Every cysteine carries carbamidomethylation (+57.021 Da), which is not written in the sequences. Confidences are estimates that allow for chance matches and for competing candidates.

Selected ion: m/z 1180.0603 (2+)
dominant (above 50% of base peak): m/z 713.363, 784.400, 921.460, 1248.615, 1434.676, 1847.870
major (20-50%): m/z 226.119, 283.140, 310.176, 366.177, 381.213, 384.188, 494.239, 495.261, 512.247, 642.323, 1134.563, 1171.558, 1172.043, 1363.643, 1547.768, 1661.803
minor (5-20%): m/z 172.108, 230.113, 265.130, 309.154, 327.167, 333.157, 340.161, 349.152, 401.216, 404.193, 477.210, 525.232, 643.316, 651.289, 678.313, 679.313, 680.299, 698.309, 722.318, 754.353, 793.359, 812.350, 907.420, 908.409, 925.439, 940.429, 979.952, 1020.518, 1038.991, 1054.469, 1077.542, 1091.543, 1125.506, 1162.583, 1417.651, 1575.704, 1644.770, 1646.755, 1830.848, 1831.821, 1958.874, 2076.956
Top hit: GPQTQGENIADNGGVHAAFNAYK
Conf.: very strong, 99%
Mods: none
Elemental formula: C101H151N31O35
Bonds covered: 18 of 22
Protein: Peptidase_M13_N domain-containing protein (nep-17, O45569)
Location: 1470-1492
Species: Caenorhabditis elegans
Neutral mass: 2358.106 Da
Order not fixed by the main ion series: G1-Q3, G6-E7, Y22-K23
Ions assigned:
y14+	1434.676
y8+	921.460
y12+	1248.615
y18+	1847.870
y6+	713.363
y7+	784.400
b3+	283.140
y5+	642.323
b4-H2O+	366.177
prec-NH3++	1171.558
y4+	495.261
y13+	1363.643
y16+	1661.803
b4+	384.188
int PQ	226.119
y11+	1134.563
y15+	1547.768
y2+	310.176
b5+	512.247
y3+	381.213
b5-H2O+	494.239
y14-NH3+	1417.651
b9+	925.439
y18-NH3+	1830.848
int PQT-H2O	309.154
y9+	1020.518
b17+	1646.755
int PQT	327.167
b3-H2O+	265.130
b7-H2O+	680.299
b9-NH3+	908.409
y19-NH3++	979.952
int QT	230.113
b16+	1575.704
y10+	1077.542
int NAY	349.152
int AFN	333.157
b7+	698.309
y16-NH3+	1644.770
b8+	812.350
y20+	2076.956
int AAFN	404.193
y20++	1038.991
b9-H2O+	907.420

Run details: The study covers Caenorhabditis elegans and Homo sapiens. Digestion protease: trypsin. How were the spectra acquired? On Q Exactive HF, using HCD.